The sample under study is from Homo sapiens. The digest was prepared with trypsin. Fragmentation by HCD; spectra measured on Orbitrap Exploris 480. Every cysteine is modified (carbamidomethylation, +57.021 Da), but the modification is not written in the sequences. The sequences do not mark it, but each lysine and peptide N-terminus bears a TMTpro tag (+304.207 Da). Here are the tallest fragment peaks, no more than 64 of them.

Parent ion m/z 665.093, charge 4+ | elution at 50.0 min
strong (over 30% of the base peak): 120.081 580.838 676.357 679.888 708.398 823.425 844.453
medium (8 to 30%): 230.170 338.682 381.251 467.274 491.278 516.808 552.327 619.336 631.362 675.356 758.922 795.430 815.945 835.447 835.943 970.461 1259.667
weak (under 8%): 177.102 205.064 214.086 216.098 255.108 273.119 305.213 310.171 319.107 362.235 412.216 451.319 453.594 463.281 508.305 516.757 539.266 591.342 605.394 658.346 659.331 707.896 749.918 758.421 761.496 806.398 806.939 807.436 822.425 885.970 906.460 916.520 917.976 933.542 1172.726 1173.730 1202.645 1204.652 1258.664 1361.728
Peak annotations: 451.319 -> y1; 605.394 -> y3; 761.496 -> y4; 381.251 -> y4(2+); 933.542 -> y6; 467.274 -> y6(2+); 516.808 -> y7(2+); 552.327 -> y8(2+); 580.838 -> y9(2+); 631.362 -> y10(2+); 679.888 -> y11(2+); 453.594 -> y11(3+); 708.398 -> y12(2+); 758.922 -> y13(2+); 815.945 -> y14(2+); 844.453 -> y15(2+); 917.976 -> y16(2+); 362.235 -> b1; 491.278 -> b2; 619.336 -> b3; 676.357 -> b4; 823.425 -> b5; 970.461 -> b6; 916.520 -> y6-17; 749.918 -> y13-18(2+); 806.939 -> y14-18(2+); 807.436 -> y14-17(2+); 835.447 -> y15-18(2+); 835.943 -> y15-17(2+); 885.970 -> y16-64(2+); 658.346 -> b4-18; 659.331 -> b4-17; 806.398 -> b5-17; 906.460 -> b6-64; 463.281 -> a2; 591.342 -> a3; 795.430 -> a5; 205.064 -> int. M(ox)G; 216.098 -> int. NT; 255.108 -> int. GNT-18; 273.119 -> int. GNT; 319.107 -> int. M(ox)GN; 120.081 -> immonium F; 305.213 -> intact tag
Candidate sequences: {"GEQGFM(ox)GNTGPTGAVGDRGPK": 0.99}
Mods: oxidation on M6 | Formula: C100[13C]14H183N29[15N]4O37S | Bonds covered: 18 of 20 | Taxon: Homo sapiens | Observed mass: 2656.343 Da